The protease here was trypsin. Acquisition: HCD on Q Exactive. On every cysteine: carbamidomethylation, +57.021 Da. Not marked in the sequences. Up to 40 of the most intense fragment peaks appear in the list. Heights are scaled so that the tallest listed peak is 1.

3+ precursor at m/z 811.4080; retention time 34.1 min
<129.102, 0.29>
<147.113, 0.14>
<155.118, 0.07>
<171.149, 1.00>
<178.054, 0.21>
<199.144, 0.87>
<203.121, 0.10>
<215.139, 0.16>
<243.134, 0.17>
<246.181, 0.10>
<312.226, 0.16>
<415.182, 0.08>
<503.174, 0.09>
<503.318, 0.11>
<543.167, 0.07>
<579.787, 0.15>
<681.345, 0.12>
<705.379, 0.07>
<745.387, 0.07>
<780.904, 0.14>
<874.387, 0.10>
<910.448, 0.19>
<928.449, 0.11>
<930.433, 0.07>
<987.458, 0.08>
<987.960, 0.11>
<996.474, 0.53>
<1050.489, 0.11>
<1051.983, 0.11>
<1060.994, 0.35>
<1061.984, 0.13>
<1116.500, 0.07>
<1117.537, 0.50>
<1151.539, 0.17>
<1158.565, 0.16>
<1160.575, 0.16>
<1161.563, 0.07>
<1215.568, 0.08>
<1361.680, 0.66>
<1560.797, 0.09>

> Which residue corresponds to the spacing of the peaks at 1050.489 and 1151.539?
The gap comes to 101.050. The residue that fits is threonine (T), residue mass 101.048.

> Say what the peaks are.
| m/z | ion |
|---|---|
| 147.113 | y1 |
| 246.181 | y2 |
| 503.318 | y4 |
| 705.379 | y6 |
| 1050.489 | y9 |
| 1151.539 | y10 |
| 1361.680 | y12 |
| 681.345 | y12(2+) |
| 745.387 | y13(2+) |
| 1560.797 | y14 |
| 780.904 | y14(2+) |
| 910.448 | y17(2+) |
| 996.474 | y19(2+) |
| 1060.994 | y20(2+) |
| 1117.537 | y21(2+) |
| 199.144 | b2 |
| 312.226 | b3 |
| 129.102 | y1-H2O |
| 987.458 | y19-H2O(2+) |
| 987.960 | y19-NH3(2+) |
| 1051.983 | y20-H2O(2+) |
| 1158.565 | y22-NH3(2+) |
| 171.149 | a2 |
| 215.139 | internal IT |
| 243.134 | internal LE |
| 415.182 | internal LEGD |

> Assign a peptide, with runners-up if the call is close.
VVLEGDSGDAKPITSEESDKEVK
Posterior probability: 99%
Could also be: none found

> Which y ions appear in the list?
y1, y2, y4, y6, y9, y10, y12, y13, y14, y17, y19, y20 and y21.

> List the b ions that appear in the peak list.
b2 and b3.

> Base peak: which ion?
That's a2 at m/z 171.149, in other words the first 2 residues (VV), charge 1+, minus CO.

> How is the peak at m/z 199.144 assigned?
The ion observed at m/z 199.144 is b2. It represents the first 2 residues (VV), charge 1+.